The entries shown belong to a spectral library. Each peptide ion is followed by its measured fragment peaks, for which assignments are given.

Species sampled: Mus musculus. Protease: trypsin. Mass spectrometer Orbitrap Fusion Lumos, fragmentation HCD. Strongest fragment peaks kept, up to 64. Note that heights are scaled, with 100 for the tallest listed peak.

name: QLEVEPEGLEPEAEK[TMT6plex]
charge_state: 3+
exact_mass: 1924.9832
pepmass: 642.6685
mz_values: [143.118, 169.133, 171.113, 171.149, 178.202, 181.097, 183.113, 187.071, 196.145, 197.128, 199.108, 209.092, 214.155, 224.139, 225.123, 227.103, 229.118, 230.170, 242.150, 243.134, 244.157, 284.124, 298.140, 326.171, 338.135, 353.182, 354.166, 369.213, 371.193, 376.276, 392.724, 395.156, 397.208, 401.729, 407.229, 412.183, 424.256, 425.240, 452.251, 453.235, 461.217, 470.261, 480.246, 487.308, 498.256, 505.318, 508.240, 525.267, 526.251, 576.355, 581.293, 599.304, 654.309, 687.387, 705.398, 766.430, 784.439, 802.451, 859.450, 864.409, 882.419, 913.482, 931.492, 977.494]
intensity_values: [7, 2, 3, 4, 7, 3, 3, 4, 4, 8, 32, 8, 7, 5, 7, 36, 5, 16, 8, 6, 3, 17, 7, 3, 10, 10, 12, 9, 14, 42, 3, 7, 7, 20, 2, 2, 2, 4, 7, 6, 3, 7, 4, 7, 5, 36, 6, 3, 10, 90, 17, 13, 4, 12, 55, 3, 3, 100, 2, 8, 12, 7, 5, 2]
label: ["int GL-CO", null, "int GL", null, null, null, null, "int EG", null, null, "int EP-CO", "int EP-H2O", "a2+", "b2-H2O+", "b2-NH3+", "int EP", "int EV", "whole tag", "b2+", "int LE", "y2-H2O++", "int PEG", "int PEA", "int VEP", null, "b3-H2O+", "b3-NH3+", null, "b3+", "y1+", "y5-H2O++", null, "int PEGL", "y5++", null, null, null, null, "b4-H2O+", "b4-NH3+", null, "b4+", null, "y2-H2O+", null, "y2+", null, null, "int PEGLE", "y3+", "b5-H2O+", "b5+", null, "y4-H2O+", "y4+", null, "y5-H2O+", "y5+", null, "b8-H2O+", "b8+", "y6-H2O+", "y6+", "b9-H2O+"]
Estimated confidence: almost certain, 99%

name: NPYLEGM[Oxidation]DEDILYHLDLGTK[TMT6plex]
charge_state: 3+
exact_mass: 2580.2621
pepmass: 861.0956
mz_values: [120.081, 136.076, 178.202, 184.108, 195.076, 212.103, 223.155, 230.170, 233.128, 245.076, 249.160, 251.150, 261.123, 270.124, 271.108, 299.102, 301.129, 316.096, 316.129, 327.130, 341.113, 357.156, 358.140, 360.104, 366.177, 374.208, 375.166, 376.276, 414.213, 431.123, 475.344, 477.323, 488.251, 506.803, 529.241, 534.345, 564.160, 588.336, 588.428, 611.194, 613.246, 642.323, 647.429, 675.193, 693.202, 724.278, 726.332, 742.289, 755.408, 762.456, 788.275, 855.370, 857.529, 875.539, 880.967, 950.995, 982.994, 994.588, 1006.512, 1012.598, 1015.517, 1072.057, 1175.661, 1288.745]
intensity_values: [17, 65, 30, 11, 17, 22, 8, 30, 25, 9, 14, 8, 19, 8, 13, 11, 13, 10, 21, 6, 19, 21, 47, 11, 7, 8, 53, 48, 12, 9, 22, 22, 7, 24, 6, 64, 6, 7, 12, 9, 6, 9, 80, 10, 7, 6, 7, 9, 7, 100, 6, 6, 6, 98, 8, 13, 8, 6, 7, 92, 9, 9, 67, 34]
label: [null, "Y immonium", null, "a2+", "b2-NH3+", "b2+", "int HL-CO", "whole tag", "int PY-CO", "int DE", null, "int HL", "int PY", null, null, null, "int YH", null, null, null, null, "b3-H2O+", "b3-NH3+", "int DED", "int HLD", "int PYL", "b3+", "y1+", "int LYH", null, null, "y2+", "b4+", "y7++", "int YHLD", "y3+", null, "y8++", null, null, null, null, "y4+", null, null, null, null, null, null, "y5+", null, null, "y6-H2O+", "y6+", "y13++", "y15-CH4SO++", "y15++", "y7-H2O+", null, "y7+", null, null, "y8+", "y9+"]
Estimated confidence: almost certain, 99%

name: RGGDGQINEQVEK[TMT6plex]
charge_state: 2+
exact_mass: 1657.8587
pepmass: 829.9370
mz_values: [125.108, 131.208, 132.876, 134.600, 135.428, 136.062, 136.592, 148.014, 152.056, 170.817, 173.185, 178.200, 178.206, 179.908, 183.802, 198.729, 215.705, 230.170, 232.642, 241.957, 272.394, 312.049, 369.151, 374.290, 376.275, 386.178, 416.129, 466.510, 505.318, 604.386, 611.785, 643.131, 656.350, 703.895, 732.448, 734.806, 812.910, 820.932, 821.423, 861.484, 899.430, 910.396, 927.426, 965.406, 975.524, 1055.483, 1088.620, 1126.559, 1177.015, 1238.573, 1255.606, 1273.695, 1283.597, 1284.581, 1301.606, 1466.695, 1483.713, 1484.712, 1486.721, 1500.740, 1501.736, 1503.750, 1504.745]
intensity_values: [5, 6, 6, 5, 6, 6, 6, 7, 24, 7, 7, 69, 37, 8, 8, 7, 9, 44, 7, 7, 8, 11, 25, 7, 47, 85, 9, 8, 32, 15, 8, 10, 9, 8, 15, 8, 14, 19, 95, 10, 13, 9, 23, 9, 13, 11, 12, 14, 9, 9, 14, 44, 25, 12, 21, 10, 24, 29, 22, 39, 100, 32, 59]
label: [null, null, null, null, null, null, null, null, null, null, null, null, null, null, null, null, null, "whole tag", null, null, null, null, "b4-NH3+", null, "y1+", "b4+", null, null, "y2+", "y3+", null, null, null, null, "y4+", null, null, "precursor-H2O++", "precursor-NH3++", "y5+", "a9+", "b9-NH3+", "b9+", null, "y6+", "b10+", "y7+", null, null, null, "a12+", "y9+", "b12+", null, null, null, null, null, null, null, null, null, null]
Estimated confidence: almost certain, 99%

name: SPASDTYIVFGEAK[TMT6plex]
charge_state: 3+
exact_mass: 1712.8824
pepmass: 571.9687
mz_values: [120.081, 136.076, 141.066, 141.102, 155.081, 157.097, 159.076, 169.097, 177.102, 178.199, 178.206, 185.092, 187.071, 205.097, 219.149, 230.170, 237.123, 238.118, 247.144, 256.129, 265.118, 304.114, 304.165, 325.150, 334.140, 343.161, 353.146, 362.135, 371.156, 376.276, 440.178, 447.313, 449.167, 454.193, 458.188, 467.177, 472.204, 523.215, 541.225, 558.344, 559.236, 576.355, 607.272, 615.366, 617.256, 633.377, 633.417, 635.267, 676.294, 678.279, 686.277, 694.304, 704.289, 720.359, 722.299, 748.351, 780.445, 808.393, 817.372, 835.383, 836.387, 879.512, 934.454, 935.455]
intensity_values: [100, 11, 6, 3, 6, 6, 7, 3, 4, 29, 24, 6, 10, 10, 8, 29, 3, 5, 3, 13, 5, 4, 3, 5, 7, 4, 6, 4, 32, 76, 7, 83, 4, 9, 12, 5, 4, 4, 11, 6, 15, 27, 3, 7, 5, 87, 3, 8, 4, 3, 6, 9, 17, 3, 23, 5, 38, 3, 6, 12, 13, 7, 3, 4]
label: ["F immonium", "Y immonium", "int AS-H2O", "int PA-CO", null, "a2+", "int AS", "int PA", "int FG-CO", null, null, "b2+", "int GE", "int FG", "int VF-CO", "whole tag", "int TY-CO", "b3-H2O+", "int VF", "b3+", "int TY", "int SDT", "int VFG", "b4-H2O+", "int FGE", "b4+", null, null, "int PASD", "y1+", "b5-H2O+", "y2+", null, null, "b5+", "int SDTY", "int PASDT", null, "b6-H2O+", "y3-H2O+", "b6+", "y3+", null, "y4-H2O+", null, "y4+", null, "int PASDTY", null, null, null, "a7+", "b7-H2O+", null, "b7+", null, "y5+", null, "b8-H2O+", "b8+", "b8+ M+1", "y6+", "b9+", null]
Estimated confidence: almost certain, 99%